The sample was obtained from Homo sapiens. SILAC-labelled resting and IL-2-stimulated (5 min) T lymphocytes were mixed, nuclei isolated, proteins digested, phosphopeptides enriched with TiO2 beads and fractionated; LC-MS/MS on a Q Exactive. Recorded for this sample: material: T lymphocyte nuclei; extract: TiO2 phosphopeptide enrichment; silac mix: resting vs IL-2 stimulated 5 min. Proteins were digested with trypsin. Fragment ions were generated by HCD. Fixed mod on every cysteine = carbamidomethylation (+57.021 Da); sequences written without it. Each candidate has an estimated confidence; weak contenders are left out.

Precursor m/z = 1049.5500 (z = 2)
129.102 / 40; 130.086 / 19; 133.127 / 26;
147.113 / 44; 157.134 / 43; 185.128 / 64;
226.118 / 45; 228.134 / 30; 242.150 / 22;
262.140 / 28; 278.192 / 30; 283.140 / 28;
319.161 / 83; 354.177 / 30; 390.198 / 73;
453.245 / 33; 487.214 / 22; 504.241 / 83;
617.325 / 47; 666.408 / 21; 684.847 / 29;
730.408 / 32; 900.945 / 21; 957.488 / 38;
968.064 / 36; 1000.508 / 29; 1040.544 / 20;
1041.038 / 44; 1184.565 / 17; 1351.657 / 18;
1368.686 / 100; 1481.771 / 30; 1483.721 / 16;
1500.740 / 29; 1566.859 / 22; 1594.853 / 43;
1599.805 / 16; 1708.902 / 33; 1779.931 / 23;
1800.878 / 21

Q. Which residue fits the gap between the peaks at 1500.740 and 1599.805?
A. Delta = 99.065; match: valine (V) (residue mass 99.068).

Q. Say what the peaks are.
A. y_1-H2O = 129.102; y_1-NH3 = 130.086; y_1 = 147.113; a_2 = 157.134; b_2 = 185.128; internal IN = 228.134; y_2 = 262.140; y_3 = 319.161; y_4 = 390.198; y_5-NH3 = 487.214; y_5 = 504.241; y_6 = 617.325; b_12²⁺ = 684.847; y_7 = 730.408; y_16²⁺ = 900.945; y_17²⁺ = 957.488; precursor-H2O²⁺ = 1040.544; precursor-NH3²⁺ = 1041.038; b_12-NH3 = 1351.657; b_12 = 1368.686; b_13 = 1481.771; y_13-NH3 = 1483.721; y_13 = 1500.740; a_14 = 1566.859; b_14 = 1594.853; y_14 = 1599.805; b_15 = 1708.902; b_16 = 1779.931; y_16 = 1800.878

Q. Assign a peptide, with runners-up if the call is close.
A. ALINSVQQNREDILNAGDK
Confidence: 0.99

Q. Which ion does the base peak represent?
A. Ion: b_12. m/z: 1368.686. Corresponds to the first 12 residues (ALINSVQQNRED), charge 1+.

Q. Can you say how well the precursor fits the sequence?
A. theoretical_mz=1049.5480; error=+1.9 ppm.

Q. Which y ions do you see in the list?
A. y1, y2, y3, y4, y5, y6, y7, y13, y14, y16 and y17.